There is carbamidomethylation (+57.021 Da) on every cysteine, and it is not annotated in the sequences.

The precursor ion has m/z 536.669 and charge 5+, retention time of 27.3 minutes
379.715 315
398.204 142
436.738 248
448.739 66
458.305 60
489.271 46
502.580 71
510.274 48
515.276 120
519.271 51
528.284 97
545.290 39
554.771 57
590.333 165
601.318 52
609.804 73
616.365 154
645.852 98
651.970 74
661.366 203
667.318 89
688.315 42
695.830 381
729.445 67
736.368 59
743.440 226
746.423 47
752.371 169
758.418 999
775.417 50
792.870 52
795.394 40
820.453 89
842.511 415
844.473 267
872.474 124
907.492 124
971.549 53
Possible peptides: {"FVDISKEDLELGDEDEVKDREAK": 0.90}
Modifications: none
Explained intensity: 14%
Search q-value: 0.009
Observed mass: 2678.309 Da
Fragment assignments: 746.42 [y6], 609.80 [y10^2+], 667.32 [y11^2+], 695.83 [y12^2+], 752.37 [y13^2+]

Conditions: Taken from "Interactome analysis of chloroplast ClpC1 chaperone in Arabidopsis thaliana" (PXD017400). The biological material was derived from Arabidopsis thaliana. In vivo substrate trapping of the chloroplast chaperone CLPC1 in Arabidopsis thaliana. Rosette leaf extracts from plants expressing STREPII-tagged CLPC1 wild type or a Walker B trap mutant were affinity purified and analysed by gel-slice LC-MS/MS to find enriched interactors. Sample details: material: rosette leaf, StrepTactin affinity eluate. Proteolytic enzyme: trypsin. The measurements were made on Q Exactive.